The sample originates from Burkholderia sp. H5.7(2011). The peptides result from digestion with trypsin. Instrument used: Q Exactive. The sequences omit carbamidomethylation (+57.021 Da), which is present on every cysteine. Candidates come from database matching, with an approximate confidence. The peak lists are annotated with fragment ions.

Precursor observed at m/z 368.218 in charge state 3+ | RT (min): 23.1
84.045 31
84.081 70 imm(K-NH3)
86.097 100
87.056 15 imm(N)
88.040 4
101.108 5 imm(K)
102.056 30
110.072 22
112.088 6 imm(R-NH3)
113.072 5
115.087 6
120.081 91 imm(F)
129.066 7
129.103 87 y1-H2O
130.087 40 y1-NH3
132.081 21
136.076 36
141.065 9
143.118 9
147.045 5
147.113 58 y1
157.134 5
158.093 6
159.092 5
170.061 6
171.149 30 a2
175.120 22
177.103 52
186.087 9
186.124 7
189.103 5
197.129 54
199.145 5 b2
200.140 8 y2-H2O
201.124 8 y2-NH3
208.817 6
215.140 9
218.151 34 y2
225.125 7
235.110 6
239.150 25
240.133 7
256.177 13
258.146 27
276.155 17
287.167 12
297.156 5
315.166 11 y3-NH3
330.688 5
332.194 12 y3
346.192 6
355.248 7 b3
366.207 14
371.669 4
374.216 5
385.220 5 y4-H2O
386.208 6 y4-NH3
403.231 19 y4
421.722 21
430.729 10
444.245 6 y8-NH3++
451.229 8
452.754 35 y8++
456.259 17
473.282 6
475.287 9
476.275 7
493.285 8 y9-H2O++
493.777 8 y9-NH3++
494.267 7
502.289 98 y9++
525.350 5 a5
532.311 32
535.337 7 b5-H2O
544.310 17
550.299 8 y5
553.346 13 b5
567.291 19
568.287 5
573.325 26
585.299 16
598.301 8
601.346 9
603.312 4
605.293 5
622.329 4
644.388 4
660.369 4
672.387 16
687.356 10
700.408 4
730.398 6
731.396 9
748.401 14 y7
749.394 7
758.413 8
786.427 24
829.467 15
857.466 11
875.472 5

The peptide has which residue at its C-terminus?
The residue is lysine (K).

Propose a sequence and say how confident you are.
VVRPTFANAK (99%)

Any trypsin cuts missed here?
No missed cleavages.

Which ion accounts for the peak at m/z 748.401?
Ion: y7. m/z: 748.401. Corresponds to the last 7 residues (PTFANAK), charge 1+.